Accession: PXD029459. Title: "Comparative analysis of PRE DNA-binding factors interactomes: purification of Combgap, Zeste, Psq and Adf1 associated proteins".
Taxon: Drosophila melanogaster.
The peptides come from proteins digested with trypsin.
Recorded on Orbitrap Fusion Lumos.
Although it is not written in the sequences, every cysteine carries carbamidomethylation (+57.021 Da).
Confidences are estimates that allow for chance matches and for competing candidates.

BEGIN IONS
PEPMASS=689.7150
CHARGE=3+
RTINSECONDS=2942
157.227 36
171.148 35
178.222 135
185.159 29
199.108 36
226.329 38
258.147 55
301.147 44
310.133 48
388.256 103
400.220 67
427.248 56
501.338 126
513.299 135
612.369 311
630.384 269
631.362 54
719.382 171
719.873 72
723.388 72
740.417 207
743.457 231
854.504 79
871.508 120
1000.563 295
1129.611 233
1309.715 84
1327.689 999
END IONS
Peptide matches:
1. GKDVLVQPTEEQIELLQK | secure
Mods: none
Calculated monoisotopic mass: 2066.1259 Da
Error: -1.3 ppm
Explained intensity: 88%
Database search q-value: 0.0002
Identified fragments:
* 199.108 = internal PT
* 258.147 = y2-NH3
* 301.147 = b3
* 388.256 = y3
* 400.220 = b4
* 501.338 = y4
* 513.299 = b5
* 612.369 = b6
* 630.384 = y5
* 719.382 = b13²⁺
* 719.873 = y12-NH3²⁺
* 740.417 = b7
* 743.457 = y6
* 854.504 = y7-NH3
* 871.508 = y7
* 1000.563 = y8
* 1129.611 = y9
* 1309.715 = y11-H2O
* 1327.689 = y11